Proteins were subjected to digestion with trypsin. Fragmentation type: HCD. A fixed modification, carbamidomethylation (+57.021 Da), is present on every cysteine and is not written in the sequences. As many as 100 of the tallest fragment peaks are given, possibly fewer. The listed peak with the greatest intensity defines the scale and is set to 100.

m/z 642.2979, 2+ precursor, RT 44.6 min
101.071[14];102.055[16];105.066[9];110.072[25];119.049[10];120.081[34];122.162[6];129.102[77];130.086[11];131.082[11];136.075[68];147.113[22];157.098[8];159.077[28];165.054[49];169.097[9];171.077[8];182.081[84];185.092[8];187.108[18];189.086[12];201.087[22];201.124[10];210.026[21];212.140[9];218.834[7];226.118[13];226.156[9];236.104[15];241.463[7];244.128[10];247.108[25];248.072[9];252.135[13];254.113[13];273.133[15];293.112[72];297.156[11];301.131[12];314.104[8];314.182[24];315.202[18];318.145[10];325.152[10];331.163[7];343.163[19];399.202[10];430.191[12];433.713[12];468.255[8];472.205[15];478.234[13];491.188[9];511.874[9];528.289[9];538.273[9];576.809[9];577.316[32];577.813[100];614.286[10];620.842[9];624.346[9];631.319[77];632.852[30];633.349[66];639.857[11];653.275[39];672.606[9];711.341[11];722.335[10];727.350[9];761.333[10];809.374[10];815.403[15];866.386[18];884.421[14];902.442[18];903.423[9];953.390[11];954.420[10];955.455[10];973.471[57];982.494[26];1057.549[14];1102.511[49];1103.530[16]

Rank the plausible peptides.
KGQPGYPSSAEY
Probability: 99%

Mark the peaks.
{"101.071": "immonium Q", "102.055": "immonium E", "136.075": "immonium Y", "169.097": "b2-NH3", "182.081": "y1", "293.112": "y2-H2O", "297.156": "b3-NH3", "314.182": "b3", "318.145": "internal PGY", "343.163": "internal PSSA", "399.202": "b8-H2O++", "468.255": "b5", "472.205": "internal PSSAE", "478.234": "b10-H2O++", "614.286": "b6-NH3", "631.319": "b6", "653.275": "y6", "711.341": "b7-NH3", "815.403": "b8", "884.421": "b9-H2O", "902.442": "b9", "955.455": "b10-H2O", "973.471": "b10", "1102.511": "b11"}